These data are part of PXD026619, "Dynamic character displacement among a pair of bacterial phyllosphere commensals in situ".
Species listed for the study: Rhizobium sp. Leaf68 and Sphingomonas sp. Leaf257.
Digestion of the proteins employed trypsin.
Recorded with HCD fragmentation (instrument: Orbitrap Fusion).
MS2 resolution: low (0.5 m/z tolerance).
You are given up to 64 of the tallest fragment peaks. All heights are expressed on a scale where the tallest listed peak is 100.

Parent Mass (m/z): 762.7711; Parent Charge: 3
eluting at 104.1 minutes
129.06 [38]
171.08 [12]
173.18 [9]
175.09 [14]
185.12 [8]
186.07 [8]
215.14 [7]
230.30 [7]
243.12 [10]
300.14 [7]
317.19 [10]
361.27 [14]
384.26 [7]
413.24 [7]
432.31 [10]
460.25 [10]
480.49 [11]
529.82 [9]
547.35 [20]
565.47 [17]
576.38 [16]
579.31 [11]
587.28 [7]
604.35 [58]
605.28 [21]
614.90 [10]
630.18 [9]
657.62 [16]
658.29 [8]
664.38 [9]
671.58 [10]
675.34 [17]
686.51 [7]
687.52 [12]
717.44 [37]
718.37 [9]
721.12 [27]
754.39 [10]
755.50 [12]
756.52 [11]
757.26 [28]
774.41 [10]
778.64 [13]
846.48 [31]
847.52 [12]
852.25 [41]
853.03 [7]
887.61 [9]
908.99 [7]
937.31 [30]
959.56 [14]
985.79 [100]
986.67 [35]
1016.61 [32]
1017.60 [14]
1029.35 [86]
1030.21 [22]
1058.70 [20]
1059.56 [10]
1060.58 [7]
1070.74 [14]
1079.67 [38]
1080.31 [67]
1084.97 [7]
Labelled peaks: 175.09 y1, 361.27 y2, 460.25 y3, 547.35 y4, 604.35 y5, 717.44 y6, 846.48 y7, 959.56 y8, 480.49 y8^2, 1016.61 y9, 565.47 y10^2, 614.90 y11^2, 576.38 b5, 675.34 b6, 774.41 b7, 887.61 b8, 1058.70 b11, 529.82 b11^2, 579.31 b12^2, 664.38 b14^2, 721.12 b15^2, 587.28 y5-NH3, 605.28 y5 M+1, 718.37 y6 M+1, 847.52 y7 M+1, 1017.60 y9 M+1, 1059.56 b11 M+1
Candidate: VPEHLVVIGGGVIGLELGSVWR
Est. probability: 99%
Chemical formula: C106H172N28O28
Calculated mass: 2285.2896 Da
Error: +0.8 ppm
Explained intensity: 39%
Bonds covered: 15 of 21
Stretches of unproven order: V1-L5